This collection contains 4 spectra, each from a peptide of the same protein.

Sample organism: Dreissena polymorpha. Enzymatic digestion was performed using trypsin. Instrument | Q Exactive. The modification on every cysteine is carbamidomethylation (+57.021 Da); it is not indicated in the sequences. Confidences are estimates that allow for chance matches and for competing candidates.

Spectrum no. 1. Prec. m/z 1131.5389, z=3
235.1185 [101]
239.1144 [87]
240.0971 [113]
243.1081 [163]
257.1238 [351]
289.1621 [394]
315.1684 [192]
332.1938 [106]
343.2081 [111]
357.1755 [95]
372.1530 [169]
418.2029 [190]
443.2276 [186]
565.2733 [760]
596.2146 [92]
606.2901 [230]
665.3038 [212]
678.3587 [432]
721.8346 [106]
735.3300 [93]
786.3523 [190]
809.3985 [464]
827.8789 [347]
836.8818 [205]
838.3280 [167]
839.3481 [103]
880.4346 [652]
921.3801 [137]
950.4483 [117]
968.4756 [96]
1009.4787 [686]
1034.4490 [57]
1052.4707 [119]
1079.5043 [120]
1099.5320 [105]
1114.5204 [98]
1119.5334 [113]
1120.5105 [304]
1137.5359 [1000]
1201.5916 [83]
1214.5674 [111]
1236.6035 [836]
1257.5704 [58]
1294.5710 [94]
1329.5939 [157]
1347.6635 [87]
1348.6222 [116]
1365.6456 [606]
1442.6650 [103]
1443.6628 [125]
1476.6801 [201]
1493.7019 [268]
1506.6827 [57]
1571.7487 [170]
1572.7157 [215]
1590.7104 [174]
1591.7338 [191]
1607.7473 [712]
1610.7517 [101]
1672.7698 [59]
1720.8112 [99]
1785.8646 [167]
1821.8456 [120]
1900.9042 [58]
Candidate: SVQQYKPHMDDLETINQEVQEAMIFENR - very high, 99%
Peak annotations:
y9: 1137.5359
y10: 1236.6035
y4: 565.2733
y13: 1607.7473
y8: 1009.4787
y7: 880.4346
y11: 1365.6456
y6: 809.3985
y5: 678.3587
y2: 289.1621
internal QQ: 257.1238
b14-H2O^2+: 827.8789
y9-NH3: 1120.5105
y12: 1493.7019
b5: 606.2901
b11^2+: 665.3038
b14^2+: 836.8818
y12-NH3: 1476.6801
b3: 315.1684
b13^2+: 786.3523
y3: 418.2029
b4: 443.2276
y13-NH3: 1590.7104
internal NQE: 372.1530
b15: 1785.8646
internal NQ: 243.1081
b11: 1329.5939
b12 13C: 1443.6628
y15: 1821.8456
b16^2+: 950.4483
y11-NH3: 1348.6222
y9-H2O: 1119.5334
b10: 1214.5674
b12^2+: 721.8346
b9: 1099.5320
b12: 1442.6650
internal PH: 235.1185
y14: 1720.8112
b8: 968.4756
internal QEV: 357.1755
internal PHMDD: 596.2146
b14: 1672.7698

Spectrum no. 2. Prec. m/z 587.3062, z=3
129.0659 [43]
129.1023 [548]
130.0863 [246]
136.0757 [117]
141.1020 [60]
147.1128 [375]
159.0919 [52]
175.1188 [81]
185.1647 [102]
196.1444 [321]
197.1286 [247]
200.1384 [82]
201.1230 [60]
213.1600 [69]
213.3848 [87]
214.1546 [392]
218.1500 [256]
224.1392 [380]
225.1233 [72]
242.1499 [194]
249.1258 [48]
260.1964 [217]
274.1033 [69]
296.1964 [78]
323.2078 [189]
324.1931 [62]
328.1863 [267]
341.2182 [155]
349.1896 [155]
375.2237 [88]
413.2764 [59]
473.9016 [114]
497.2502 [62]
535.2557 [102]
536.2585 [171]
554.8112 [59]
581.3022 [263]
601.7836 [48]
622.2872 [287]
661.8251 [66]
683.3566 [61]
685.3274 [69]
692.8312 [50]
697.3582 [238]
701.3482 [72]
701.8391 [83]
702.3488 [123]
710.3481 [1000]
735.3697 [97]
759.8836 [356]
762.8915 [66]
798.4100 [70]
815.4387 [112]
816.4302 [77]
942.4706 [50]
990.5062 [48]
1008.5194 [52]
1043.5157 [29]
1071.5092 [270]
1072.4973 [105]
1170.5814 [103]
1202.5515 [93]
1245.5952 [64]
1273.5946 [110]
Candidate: QLVPQRDSTLSGEMAK - very high, 99%
Peak annotations:
y13^2+: 710.3481
y1-H2O: 129.1023
a2: 214.1546
b2-H2O: 224.1392
y1: 147.1128
y14^2+: 759.8836
y6: 622.2872
prec-H2O^3+: 581.3022
y2: 218.1500
internal VP: 197.1286
y1-NH3: 130.0863
b13-H2O^2+: 697.3582
b2: 242.1499
b3-H2O: 323.2078
b3: 341.2182
y3: 349.1896
y13^3+: 473.9016
y5: 535.2557
internal LV-CO: 185.1647
y7: 735.3697
y13-NH3^2+: 701.8391
y2-H2O: 200.1384
y15^2+: 816.4302
y13-H2O^2+: 701.3482
b2-NH3: 225.1233
internal PQRDST: 685.3274
internal LV: 213.1600
internal SGE: 274.1033
y12^2+: 661.8251
b3-NH3: 324.1931
internal PQRD: 497.2502
y2-NH3: 201.1230
b9-NH3: 1008.5194

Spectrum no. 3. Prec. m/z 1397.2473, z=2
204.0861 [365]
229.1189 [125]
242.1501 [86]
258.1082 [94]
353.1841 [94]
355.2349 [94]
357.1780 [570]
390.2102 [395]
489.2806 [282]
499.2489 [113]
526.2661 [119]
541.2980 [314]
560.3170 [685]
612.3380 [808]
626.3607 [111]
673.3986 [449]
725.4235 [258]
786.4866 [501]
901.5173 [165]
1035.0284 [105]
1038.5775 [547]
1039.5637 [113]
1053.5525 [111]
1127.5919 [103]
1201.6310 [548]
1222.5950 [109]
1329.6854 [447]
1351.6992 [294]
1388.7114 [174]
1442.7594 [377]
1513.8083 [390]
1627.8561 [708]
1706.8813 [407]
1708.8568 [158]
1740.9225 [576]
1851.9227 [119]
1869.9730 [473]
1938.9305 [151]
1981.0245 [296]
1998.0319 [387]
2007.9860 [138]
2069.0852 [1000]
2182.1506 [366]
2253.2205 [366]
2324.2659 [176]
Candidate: VEQIAAIAQELNALQYHDILAVNTR - very high, 99%
Peak annotations:
y18: 2069.0852
b6: 612.3380
y14: 1627.8561
y5: 560.3170
y15: 1740.9225
b3: 357.1780
y10: 1201.6310
y9: 1038.5775
y7: 786.4866
y16: 1869.9730
y6: 673.3986
y11: 1329.6854
y3: 390.2102
y13: 1513.8083
y17: 1998.0319
y12: 1442.7594
y19: 2182.1506
y20: 2253.2205
b5: 541.2980
y17-NH3: 1981.0245
b13: 1351.6992
y4: 489.2806
b7: 725.4235
y21: 2324.2659
prec-NH3^2+: 1388.7114
y8: 901.5173
b18: 2007.9860
b2: 229.1189
b10: 1053.5525
y18^2+: 1035.0284
internal EQ: 258.1082
internal QI: 242.1501

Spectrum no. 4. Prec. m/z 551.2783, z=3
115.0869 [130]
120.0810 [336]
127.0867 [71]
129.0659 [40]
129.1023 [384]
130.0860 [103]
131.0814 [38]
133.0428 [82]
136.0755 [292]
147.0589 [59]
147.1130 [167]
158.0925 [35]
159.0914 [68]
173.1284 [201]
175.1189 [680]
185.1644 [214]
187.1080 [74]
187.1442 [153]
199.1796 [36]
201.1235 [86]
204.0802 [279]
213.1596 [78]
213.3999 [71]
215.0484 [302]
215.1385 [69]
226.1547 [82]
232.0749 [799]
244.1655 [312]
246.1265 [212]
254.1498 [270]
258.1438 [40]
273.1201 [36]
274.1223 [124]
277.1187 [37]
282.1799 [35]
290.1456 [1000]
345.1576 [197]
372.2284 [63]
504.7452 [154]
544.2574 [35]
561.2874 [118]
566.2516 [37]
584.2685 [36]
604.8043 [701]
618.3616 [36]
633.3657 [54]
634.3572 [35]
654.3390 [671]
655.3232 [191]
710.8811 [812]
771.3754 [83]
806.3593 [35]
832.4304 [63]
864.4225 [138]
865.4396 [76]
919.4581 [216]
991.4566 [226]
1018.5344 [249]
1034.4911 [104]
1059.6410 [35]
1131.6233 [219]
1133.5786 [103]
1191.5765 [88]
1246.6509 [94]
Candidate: ACLVSLGYNIRDDR - very high, 99%
Peak annotations:
y2: 290.1456
y12^2+: 710.8811
b2: 232.0749
y10^2+: 604.8043
y1: 175.1189
y11^2+: 654.3390
immonium Y: 136.0755
a2: 204.0802
y8-NH3: 991.4566
internal LV-CO: 185.1644
internal CL-CO: 246.1265
internal SL-CO: 173.1284
b3: 345.1576
y8^2+: 504.7452
b8: 864.4225
internal CL: 274.1223
y9^2+: 561.2874
y10-NH3: 1191.5765
internal SL: 201.1235
y6-NH3: 771.3754
immonium C(cam): 133.0428
internal LV: 213.1596
internal VS: 187.1080
internal SLG: 258.1438
y2-NH3: 273.1201
y1-NH3: 158.0925

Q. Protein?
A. F-actin cross-linking protein (DPMN_090261, A0A9D4KXE1).

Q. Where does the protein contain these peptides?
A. VEQIAAIAQELNALQYHDILAVNTR (450-474), QLVPQRDSTLSGEMAK (607-622), SVQQYKPHMDDLETINQEVQEAMIFENR (675-702), ACLVSLGYNIRDDR (771-784).

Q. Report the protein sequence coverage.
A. 83 of 927 residues covered (9%).